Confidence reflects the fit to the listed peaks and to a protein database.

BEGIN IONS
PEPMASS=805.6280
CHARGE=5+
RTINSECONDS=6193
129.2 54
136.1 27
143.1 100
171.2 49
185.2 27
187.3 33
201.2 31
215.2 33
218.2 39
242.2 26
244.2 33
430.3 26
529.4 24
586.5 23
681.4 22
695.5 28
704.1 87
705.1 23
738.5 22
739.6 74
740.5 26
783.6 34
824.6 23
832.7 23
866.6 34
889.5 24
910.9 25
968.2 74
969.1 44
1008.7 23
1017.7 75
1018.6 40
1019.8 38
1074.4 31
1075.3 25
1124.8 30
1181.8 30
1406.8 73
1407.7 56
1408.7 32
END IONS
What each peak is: y1-H2O at 129.2 | Imm-Y at 136.1 | a2 at 143.1 | b2 at 171.2 | y2 at 218.2 | b3 at 242.2 | b7-H2O at 681.4 | y11(2+) at 704.1 | b14-H2O(2+) at 738.5 | y12(2+) at 739.6 | b16(2+) at 832.7 | y7 at 889.5 | y15(2+) at 910.9 | y16(2+) at 968.2 | y8 at 1017.7 | y8+i at 1018.6 | y18(2+) at 1074.4 | y19(2+) at 1124.8 | y11 at 1406.8 | y11+i at 1407.7
Rank 1: GIAEQTVVTLRNPNAVLTLVDDNLAPEYQKELWDAK
ID confidence: 90%
Not ruled out: none
PTMs: none; Molecular formula: C179H287N47O58; Calculated mass: 4023.0953 Da; Bond coverage: 12 of 35; From protein: Ras GTPase-activating-like protein IQGAP2 (IQGAP2, Q13576); Location: 228-263; Species: Homo sapiens; Precursor neutral mass: 4023.104 Da; Residues the ladder does not order: G1-I2, E4-V16, L19-V20, D22-L24, P26-Y28, K30-D34, A35-K36

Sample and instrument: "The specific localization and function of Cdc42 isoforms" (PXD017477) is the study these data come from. The sample was prepared from Homo sapiens. The sample: strain: HEK; material: cell lysate; extract: GFP-Trap immunoprecipitation, on-bead trypsin/LysC digest; time: 2 days after transfection. Enzyme: trypsin. Mass spectrometer Orbitrap Fusion, fragmentation HCD. Fragment masses are of low resolution, good to about 0.5 m/z.